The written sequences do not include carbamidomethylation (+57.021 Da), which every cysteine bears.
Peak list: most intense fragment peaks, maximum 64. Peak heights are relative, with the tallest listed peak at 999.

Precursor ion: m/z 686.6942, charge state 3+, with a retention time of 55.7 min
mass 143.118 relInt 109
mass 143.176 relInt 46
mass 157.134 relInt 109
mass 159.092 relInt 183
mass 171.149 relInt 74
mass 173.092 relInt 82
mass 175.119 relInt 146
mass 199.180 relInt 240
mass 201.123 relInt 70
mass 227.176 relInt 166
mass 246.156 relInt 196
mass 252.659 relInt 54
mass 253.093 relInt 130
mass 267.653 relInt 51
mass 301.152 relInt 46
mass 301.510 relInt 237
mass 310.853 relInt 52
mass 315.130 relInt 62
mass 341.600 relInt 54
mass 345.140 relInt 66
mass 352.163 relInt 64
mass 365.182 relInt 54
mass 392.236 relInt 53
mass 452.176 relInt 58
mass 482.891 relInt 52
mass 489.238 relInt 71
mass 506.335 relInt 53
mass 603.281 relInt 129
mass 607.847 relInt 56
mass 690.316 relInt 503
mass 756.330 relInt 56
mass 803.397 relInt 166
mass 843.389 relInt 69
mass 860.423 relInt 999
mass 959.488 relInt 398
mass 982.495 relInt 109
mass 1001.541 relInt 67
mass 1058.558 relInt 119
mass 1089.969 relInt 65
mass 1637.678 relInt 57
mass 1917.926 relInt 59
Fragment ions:
- 159.092: immonium W
- 173.092: int(TA)
- 175.119: y1
- 199.180: a2
- 201.123: int(LS)
- 227.176: b2
- 246.156: y2
- 301.152: int(TAAG)
- 315.130: int(NEA)
- 345.140: int(AGDT)
- 489.238: y4
- 603.281: y5
- 690.316: y6
- 803.397: y7
- 843.389: y8-NH3
- 860.423: y8
- 959.488: y9
- 982.495: b10-H2O
- 1058.558: y10
Match: ILTAAGDTWAVVGLSNNEAR
Confidence: secure, 99%
Elemental formula: C89H144N26O30; Mass error: +3.2 ppm; Matched intensity: 70%; Cleavages seen: 10 of 19; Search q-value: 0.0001; Order not shown by the fragments: T3-A10, N17-E18

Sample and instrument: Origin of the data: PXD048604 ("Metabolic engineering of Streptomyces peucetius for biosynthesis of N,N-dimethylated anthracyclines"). The sample was taken from Streptomyces peucetius subsp. caesius. Digestion was done with trypsin. Fragmentation: HCD; instrument: Q Exactive HF.